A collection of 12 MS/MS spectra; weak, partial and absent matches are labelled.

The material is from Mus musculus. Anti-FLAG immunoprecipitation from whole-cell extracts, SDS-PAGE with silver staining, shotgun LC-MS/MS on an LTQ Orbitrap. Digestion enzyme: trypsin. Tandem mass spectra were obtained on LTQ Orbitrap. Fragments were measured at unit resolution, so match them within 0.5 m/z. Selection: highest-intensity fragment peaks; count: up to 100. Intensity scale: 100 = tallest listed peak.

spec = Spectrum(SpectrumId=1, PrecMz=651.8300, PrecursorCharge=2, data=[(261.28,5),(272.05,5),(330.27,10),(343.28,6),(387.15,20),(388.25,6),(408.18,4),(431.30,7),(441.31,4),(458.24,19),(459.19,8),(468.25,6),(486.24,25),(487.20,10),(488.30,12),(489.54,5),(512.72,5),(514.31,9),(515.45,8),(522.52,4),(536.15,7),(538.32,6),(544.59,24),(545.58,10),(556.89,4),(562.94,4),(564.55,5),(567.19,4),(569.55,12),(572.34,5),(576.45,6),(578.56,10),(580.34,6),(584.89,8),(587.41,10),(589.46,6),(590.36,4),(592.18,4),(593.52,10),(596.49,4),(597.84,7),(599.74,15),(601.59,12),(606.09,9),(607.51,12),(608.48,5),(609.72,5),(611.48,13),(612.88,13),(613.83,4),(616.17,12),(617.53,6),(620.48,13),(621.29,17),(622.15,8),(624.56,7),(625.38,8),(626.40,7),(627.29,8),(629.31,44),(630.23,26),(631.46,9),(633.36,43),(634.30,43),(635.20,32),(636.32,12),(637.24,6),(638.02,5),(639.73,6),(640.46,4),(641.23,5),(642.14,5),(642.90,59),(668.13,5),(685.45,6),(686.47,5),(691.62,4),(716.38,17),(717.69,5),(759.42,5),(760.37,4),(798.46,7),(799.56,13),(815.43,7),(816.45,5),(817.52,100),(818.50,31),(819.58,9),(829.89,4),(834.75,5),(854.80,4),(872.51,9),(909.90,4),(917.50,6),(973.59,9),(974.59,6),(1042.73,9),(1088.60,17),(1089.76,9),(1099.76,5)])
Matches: unknown

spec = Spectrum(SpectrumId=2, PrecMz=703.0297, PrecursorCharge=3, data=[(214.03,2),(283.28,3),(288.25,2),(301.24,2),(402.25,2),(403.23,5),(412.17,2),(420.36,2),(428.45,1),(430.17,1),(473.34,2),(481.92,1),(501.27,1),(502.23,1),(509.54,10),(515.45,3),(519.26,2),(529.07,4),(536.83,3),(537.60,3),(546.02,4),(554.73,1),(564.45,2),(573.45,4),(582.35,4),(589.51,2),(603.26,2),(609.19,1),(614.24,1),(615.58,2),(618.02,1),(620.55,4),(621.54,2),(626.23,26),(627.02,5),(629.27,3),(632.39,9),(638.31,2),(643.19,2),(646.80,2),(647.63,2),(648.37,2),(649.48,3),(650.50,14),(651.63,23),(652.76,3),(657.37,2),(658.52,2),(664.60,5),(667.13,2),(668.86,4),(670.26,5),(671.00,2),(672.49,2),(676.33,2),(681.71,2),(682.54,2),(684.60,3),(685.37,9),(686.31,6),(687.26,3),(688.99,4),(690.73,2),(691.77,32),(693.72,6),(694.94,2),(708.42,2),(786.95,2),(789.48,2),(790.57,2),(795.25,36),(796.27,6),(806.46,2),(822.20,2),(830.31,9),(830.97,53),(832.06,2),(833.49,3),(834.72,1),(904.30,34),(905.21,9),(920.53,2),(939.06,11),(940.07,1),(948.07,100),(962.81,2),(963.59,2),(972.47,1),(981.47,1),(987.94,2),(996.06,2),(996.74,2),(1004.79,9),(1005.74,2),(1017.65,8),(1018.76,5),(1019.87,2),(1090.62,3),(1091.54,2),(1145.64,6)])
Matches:
  VNSFAC(+71.04)LRQPSQGPTFGVK [0.75]
Marked peaks:
  283.28 b3-H2O
  301.24 b3
  509.54 y10 2+
  546.02 b9 2+
  573.45 y11 2+
  626.23 y17-H2O 3+
  632.39 y17 3+
  651.63 y12 2+
  676.33 b6-NH3
  795.25 y14 2+
  806.46 b7
  830.31 y15 2+
  833.49 y8
  904.30 y16 2+
  1004.79 y18 2+
  1017.65 y10
  1018.76 y10 isotope
  1090.62 b9
  1145.64 y11

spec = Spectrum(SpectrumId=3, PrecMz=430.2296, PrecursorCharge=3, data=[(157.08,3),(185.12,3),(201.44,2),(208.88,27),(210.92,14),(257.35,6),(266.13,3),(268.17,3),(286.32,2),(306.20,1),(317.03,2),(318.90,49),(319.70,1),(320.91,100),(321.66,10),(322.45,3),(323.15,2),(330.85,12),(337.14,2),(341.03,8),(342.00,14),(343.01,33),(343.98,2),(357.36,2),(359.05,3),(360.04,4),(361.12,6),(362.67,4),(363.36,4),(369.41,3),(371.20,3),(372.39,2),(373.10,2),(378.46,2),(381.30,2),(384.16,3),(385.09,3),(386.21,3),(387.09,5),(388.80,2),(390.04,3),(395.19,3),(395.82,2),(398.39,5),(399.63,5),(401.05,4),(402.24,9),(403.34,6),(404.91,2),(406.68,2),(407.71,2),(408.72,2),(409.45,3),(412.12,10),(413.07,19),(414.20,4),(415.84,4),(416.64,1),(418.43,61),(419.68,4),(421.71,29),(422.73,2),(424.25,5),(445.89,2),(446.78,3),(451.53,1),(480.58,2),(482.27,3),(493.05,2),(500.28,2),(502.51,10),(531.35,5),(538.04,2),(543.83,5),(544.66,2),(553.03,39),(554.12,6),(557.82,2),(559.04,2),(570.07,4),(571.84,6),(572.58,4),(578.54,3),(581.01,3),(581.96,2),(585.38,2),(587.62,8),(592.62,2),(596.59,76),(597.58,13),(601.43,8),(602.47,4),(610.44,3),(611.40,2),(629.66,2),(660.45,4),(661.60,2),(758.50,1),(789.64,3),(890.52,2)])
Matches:
  PSTLTEEEVRK [0.99]
Mods: none; Theoretical neutral mass: 1287.6670 Da; Backbone bonds with an ion: 6 of 10; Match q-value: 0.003; Cleavage: one end was not made by the enzyme; Order not shown by the fragments: L4-E6, V9-K11
Marked peaks:
  157.08 a2
  185.12 b2
  268.17 b3-H2O
  330.85 y5 2+
  402.24 y3
  502.51 y8 2+
  531.35 y4
  553.03 y9 2+
  587.62 y10-H2O 2+ or y10-NH3 2+
  596.59 y10 2+
  660.45 y5

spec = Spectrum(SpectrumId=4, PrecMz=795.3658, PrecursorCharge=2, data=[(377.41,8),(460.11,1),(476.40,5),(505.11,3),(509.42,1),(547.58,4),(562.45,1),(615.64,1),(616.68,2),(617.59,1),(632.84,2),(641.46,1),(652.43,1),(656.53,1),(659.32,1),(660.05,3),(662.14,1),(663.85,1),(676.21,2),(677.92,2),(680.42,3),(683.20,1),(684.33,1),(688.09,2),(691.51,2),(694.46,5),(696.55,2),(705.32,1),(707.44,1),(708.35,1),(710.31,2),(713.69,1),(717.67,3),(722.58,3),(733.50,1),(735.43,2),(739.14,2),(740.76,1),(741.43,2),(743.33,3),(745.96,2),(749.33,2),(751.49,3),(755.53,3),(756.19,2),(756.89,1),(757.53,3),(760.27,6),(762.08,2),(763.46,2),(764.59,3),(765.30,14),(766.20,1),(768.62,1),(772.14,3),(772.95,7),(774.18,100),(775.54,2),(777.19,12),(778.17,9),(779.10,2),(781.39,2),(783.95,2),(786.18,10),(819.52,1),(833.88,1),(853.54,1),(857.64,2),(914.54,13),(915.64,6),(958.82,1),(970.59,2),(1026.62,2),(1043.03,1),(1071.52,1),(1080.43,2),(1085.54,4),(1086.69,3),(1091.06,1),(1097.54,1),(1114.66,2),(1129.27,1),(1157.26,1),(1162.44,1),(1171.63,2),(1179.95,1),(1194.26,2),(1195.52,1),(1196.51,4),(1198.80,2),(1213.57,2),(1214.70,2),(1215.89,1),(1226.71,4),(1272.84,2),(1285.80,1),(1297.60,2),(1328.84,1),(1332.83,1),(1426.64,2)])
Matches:
  (+57.02)-C(+57.02)SNEKGYFAVTEK [0.70]
Marked peaks:
  377.41 y3
  476.40 y4
  694.46 y6
  786.18 parent-H2O 2+
  914.54 y8
  915.64 y8 isotope
  1026.62 b8-NH3
  1426.64 b12-NH3

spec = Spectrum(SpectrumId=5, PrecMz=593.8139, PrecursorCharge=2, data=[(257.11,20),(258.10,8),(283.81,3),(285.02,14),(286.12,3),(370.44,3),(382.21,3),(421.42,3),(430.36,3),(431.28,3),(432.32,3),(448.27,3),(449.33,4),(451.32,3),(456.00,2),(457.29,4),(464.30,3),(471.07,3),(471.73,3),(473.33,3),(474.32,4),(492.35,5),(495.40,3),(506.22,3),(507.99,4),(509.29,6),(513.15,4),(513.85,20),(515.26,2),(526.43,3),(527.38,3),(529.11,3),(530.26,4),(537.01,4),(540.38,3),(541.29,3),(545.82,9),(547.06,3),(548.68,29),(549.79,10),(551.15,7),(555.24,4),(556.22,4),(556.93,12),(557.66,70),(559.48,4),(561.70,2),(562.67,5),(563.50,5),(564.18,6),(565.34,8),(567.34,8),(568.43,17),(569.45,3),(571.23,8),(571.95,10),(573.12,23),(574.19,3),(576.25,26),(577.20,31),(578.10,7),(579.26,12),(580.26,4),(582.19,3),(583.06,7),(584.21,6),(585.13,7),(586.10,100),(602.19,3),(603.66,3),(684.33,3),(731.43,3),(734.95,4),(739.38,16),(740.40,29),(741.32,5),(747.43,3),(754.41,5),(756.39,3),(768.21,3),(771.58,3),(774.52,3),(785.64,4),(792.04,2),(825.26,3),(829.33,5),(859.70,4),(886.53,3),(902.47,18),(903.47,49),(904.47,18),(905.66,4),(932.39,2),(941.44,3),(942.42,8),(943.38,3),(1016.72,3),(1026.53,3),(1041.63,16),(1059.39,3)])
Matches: no confident match

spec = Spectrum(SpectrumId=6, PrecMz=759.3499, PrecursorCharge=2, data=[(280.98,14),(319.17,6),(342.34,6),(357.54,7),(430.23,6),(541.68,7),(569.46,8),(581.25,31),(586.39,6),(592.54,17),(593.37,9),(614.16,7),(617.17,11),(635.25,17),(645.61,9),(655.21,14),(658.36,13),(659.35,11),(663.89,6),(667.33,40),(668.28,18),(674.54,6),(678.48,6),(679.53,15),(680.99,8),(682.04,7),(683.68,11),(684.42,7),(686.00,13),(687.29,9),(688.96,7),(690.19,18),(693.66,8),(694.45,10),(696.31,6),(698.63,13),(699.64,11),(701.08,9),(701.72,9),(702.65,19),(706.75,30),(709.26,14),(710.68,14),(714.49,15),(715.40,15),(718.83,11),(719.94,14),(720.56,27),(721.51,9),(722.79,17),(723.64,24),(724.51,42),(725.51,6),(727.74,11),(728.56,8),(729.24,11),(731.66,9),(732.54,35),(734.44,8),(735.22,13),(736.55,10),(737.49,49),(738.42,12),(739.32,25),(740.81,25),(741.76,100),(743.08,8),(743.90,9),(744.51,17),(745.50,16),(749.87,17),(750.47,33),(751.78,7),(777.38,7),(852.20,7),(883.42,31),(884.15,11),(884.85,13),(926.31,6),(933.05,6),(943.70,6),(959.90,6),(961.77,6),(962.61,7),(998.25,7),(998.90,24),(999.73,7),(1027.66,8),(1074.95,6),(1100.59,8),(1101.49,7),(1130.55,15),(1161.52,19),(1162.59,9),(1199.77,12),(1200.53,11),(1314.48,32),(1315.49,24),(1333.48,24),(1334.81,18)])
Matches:
  ALGDYDYKC(+71.04)VDGK [0.90]
Mods: propionamide on C9; Theoretical neutral mass: 1516.6868 Da; Backbone bonds with an ion: 8 of 12; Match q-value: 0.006; Order not shown by the fragments: A1-L2, G3-D4, Y5-D6, G12-K13
Marked peaks:
  319.17 y3
  581.25 y9 2+
  617.17 b6-H2O
  635.25 b6
  667.33 y11 2+
  720.56 y6
  721.51 y6 isotope
  750.47 parent-H2O 2+
  883.42 y7
  926.31 b8
  1100.59 b9
  1101.49 b9 isotope
  1161.52 y9
  1162.59 y9 isotope
  1314.48 b11
  1315.49 b11 isotope
  1333.48 y11

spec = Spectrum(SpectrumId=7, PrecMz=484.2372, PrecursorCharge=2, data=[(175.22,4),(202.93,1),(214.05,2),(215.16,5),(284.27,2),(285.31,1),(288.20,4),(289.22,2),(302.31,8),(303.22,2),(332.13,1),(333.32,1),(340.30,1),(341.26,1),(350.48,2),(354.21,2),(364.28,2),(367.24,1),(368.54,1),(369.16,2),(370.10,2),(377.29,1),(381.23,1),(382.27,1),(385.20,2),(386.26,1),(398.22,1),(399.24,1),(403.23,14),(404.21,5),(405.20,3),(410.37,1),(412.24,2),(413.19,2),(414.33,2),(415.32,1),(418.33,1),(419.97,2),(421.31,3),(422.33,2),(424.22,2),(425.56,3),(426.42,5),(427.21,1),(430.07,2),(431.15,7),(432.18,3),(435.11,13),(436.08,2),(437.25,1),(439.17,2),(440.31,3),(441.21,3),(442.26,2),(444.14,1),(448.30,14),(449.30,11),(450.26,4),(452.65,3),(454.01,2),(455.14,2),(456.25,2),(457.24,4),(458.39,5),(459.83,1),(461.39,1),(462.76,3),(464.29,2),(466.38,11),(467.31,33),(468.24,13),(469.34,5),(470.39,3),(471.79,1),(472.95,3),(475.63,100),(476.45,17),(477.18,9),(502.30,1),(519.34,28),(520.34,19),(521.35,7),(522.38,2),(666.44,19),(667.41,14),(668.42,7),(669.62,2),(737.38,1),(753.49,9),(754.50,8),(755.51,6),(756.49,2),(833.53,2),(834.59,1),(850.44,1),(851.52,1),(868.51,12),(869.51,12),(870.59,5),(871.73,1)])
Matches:
  VN(+0.98)SFAC(+57.02)LR [0.98]
Mods: deamidation on N2 and carbamidomethylation on C6; Theoretical neutral mass: 966.4593 Da; Backbone bonds with an ion: 7 of 7; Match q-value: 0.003; Order not shown by the fragments: none
Marked peaks:
  175.22 y1
  215.16 b2
  284.27 b3-H2O
  288.20 y2
  302.31 b3
  421.31 a4
  435.11 y7 2+
  448.30 y3
  449.30 b4
  450.26 b4 isotope
  475.63 parent-H2O 2+
  519.34 y4
  520.34 b5
  521.35 b5 isotope
  666.44 y5
  753.49 y6
  868.51 y7

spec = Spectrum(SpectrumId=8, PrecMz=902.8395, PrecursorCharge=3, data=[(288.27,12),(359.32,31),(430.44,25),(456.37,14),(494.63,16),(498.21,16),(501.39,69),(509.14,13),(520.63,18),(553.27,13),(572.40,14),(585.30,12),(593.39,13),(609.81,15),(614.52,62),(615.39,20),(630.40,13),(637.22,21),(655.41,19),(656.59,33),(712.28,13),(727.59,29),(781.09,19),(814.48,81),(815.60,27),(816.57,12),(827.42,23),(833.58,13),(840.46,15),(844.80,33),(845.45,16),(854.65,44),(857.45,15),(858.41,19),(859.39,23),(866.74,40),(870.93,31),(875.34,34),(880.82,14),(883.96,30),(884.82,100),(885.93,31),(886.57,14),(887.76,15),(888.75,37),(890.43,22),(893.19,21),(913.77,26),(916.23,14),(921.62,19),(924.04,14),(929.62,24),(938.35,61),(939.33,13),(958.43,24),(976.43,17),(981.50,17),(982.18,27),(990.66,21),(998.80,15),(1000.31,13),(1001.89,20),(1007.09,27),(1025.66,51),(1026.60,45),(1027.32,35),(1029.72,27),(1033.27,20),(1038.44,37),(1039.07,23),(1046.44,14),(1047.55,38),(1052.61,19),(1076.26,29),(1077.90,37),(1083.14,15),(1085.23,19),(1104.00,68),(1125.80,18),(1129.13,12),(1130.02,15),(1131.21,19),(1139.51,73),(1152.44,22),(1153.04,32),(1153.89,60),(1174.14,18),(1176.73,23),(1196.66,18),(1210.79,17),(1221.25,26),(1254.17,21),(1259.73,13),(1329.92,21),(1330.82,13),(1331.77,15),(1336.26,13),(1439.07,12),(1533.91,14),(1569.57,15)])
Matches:
  LSGGSPGVPVDK(+57.02)LIAEESVSLLAAALR [0.30]
  LSGGSPGVPVDKLIAE(+57.02)ESVSLLAAALR [0.20]
  LSGGSPGVPVD(+57.02)KLIAEESVSLLAAALR [0.10]
  LSGGSPGVPVDKLIAEE(+57.02)SVSLLAAALR [0.10]
The fragments leave the site open.
Marked peaks under the best match:
  288.27 y2
  359.32 y3
  430.44 y4
  501.39 y5
  614.52 y6
  615.39 y6 isotope
  655.41 b8
  727.59 y7
  814.48 y8
  815.60 y8 isotope
  833.58 b10-H2O
  870.93 y16 2+
  888.75 b18-H2O 2+
  913.77 y9
  990.66 b20 2+
  1047.55 b21 2+
  1076.26 y20 2+
  1104.00 b22 2+
  1139.51 b23 2+
  1153.04 y22 2+
  1196.66 y23 2+
  1254.17 y25 2+
  1329.92 y13
  1330.82 y13 isotope

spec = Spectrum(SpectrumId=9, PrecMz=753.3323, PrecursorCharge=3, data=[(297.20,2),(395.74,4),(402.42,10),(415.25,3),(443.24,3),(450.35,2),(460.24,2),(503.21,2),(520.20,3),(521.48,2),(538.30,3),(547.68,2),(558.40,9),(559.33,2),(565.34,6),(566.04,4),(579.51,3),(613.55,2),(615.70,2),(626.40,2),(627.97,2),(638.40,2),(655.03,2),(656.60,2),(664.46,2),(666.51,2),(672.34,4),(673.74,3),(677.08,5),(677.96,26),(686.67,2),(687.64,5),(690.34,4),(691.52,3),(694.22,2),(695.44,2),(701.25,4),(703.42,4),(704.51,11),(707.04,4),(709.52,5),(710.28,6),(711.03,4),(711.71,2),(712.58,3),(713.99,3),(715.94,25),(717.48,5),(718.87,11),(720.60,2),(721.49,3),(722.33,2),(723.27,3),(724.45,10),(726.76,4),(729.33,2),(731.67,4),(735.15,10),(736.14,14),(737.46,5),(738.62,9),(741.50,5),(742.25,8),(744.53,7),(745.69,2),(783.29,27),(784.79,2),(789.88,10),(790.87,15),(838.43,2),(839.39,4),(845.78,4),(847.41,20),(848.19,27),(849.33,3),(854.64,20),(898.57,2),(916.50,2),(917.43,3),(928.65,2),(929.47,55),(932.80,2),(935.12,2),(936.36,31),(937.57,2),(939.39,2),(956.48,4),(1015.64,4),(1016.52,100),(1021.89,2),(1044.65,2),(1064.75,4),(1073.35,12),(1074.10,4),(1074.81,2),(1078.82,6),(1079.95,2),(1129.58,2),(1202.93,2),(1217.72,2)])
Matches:
  INC(+71.04)YEASYQPLDPDKC(+57.02)DR [0.40]
Marked peaks:
  402.42 b3
  558.40 y9 2+
  565.34 b4
  694.22 b5
  715.94 y17 3+
  735.15 b12 2+
  738.62 y12-H2O 2+
  783.29 y13 2+ or b13 2+
  847.41 y14 2+
  1073.35 y17 2+

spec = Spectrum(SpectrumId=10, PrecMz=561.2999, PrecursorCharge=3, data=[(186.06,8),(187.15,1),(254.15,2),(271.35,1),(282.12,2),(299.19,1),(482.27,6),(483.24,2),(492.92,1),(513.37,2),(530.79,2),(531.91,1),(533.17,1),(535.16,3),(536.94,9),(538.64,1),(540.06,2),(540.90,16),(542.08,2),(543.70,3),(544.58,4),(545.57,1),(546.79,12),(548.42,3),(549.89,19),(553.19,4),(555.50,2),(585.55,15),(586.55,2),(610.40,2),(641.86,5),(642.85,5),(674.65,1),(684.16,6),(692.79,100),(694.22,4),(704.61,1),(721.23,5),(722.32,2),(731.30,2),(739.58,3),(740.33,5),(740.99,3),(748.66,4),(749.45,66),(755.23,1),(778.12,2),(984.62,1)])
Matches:
  (+57.02)-KITIGQGSTEKGYSR [0.70]
  K(+57.02)ITIGQGSTEKGYSR [0.20]
The fragments leave the site open.
Marked peaks under the best match:
  186.06 b1
  282.12 b2-NH3
  482.27 y4
  483.24 y4 isotope
  536.94 b10 2+
  585.55 y11 2+
  610.40 y5
  641.86 y12 2+
  692.79 y13 2+
  739.58 y6

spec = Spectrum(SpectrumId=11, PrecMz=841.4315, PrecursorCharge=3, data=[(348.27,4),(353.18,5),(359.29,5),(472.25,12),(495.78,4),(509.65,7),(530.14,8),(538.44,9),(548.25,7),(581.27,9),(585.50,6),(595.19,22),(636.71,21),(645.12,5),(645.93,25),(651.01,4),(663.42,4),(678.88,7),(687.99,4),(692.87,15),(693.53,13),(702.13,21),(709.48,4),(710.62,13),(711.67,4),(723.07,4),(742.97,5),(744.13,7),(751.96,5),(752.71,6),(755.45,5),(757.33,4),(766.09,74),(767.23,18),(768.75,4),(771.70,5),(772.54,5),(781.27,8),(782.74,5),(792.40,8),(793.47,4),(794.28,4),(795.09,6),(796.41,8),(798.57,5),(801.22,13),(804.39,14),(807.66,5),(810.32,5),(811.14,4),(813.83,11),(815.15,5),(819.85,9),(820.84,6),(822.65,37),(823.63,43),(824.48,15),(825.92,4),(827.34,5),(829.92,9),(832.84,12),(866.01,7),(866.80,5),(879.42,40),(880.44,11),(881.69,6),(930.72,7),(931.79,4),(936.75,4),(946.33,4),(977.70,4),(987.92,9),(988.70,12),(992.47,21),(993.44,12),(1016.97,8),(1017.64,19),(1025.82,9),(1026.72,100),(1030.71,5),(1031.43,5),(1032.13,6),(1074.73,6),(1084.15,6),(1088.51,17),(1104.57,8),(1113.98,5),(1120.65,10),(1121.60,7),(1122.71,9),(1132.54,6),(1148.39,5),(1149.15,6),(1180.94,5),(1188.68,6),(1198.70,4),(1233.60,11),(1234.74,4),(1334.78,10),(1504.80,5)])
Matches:
  INEDPRVH(+57.02)GLTLQISEDSLSNK [0.70]
Marked peaks:
  348.27 y3
  472.25 b4
  538.44 b9 2+
  548.25 y5
  663.42 y6
  692.87 b12-H2O 2+
  702.13 b12 2+
  766.09 b13 2+
  792.40 y7
  793.47 y7 isotope
  822.65 b14 2+
  866.01 b15 2+
  879.42 y8
  880.44 y8 isotope
  977.70 y17 2+
  987.92 b17 2+
  992.47 y9
  993.44 y9 isotope
  1088.51 b19 2+
  1120.65 y10
  1121.60 y10 isotope
  1122.71 b20-H2O 2+
  1233.60 y11
  1234.74 y11 isotope
  1334.78 y12
  1504.80 y14

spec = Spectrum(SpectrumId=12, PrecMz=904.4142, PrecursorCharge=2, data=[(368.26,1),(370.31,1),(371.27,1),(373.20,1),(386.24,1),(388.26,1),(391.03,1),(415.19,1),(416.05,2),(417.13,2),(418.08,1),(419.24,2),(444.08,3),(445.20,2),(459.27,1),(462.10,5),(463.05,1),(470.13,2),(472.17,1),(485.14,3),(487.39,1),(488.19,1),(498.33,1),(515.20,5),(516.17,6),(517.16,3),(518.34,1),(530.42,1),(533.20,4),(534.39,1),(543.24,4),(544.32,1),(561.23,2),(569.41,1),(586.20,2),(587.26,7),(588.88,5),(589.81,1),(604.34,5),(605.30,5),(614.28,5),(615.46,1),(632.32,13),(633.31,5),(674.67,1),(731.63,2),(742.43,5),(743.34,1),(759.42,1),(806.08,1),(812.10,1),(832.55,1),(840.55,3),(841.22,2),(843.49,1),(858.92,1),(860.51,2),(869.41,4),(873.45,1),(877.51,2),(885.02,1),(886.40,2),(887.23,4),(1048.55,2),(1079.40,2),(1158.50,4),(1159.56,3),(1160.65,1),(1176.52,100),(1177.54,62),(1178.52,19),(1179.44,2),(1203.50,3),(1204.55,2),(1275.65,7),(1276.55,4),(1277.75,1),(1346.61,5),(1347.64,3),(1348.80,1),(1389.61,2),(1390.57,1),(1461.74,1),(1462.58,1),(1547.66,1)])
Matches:
  AGAFDAVPC(+71.04)YHWSAGGK [0.75]
Marked peaks:
  462.10 b5
  463.05 b5 isotope
  515.20 b6-H2O
  516.17 b6-NH3
  517.16 b6-NH3 isotope
  533.20 b6
  534.39 b6 isotope
  587.26 y6-H2O
  588.88 y10 2+
  604.34 a7
  605.30 y6
  614.28 b7-H2O
  615.46 b7-H2O isotope
  632.32 b7
  633.31 b7 isotope
  742.43 y7
  743.34 y7 isotope
  840.55 y15 2+
  886.40 b9-NH3
  1158.50 y10-H2O
  1176.52 y10
  1177.54 y10 isotope
  1203.50 b11
  1204.55 b11 isotope
  1275.65 y11
  1276.55 y11 isotope
  1346.61 y12
  1347.64 y12 isotope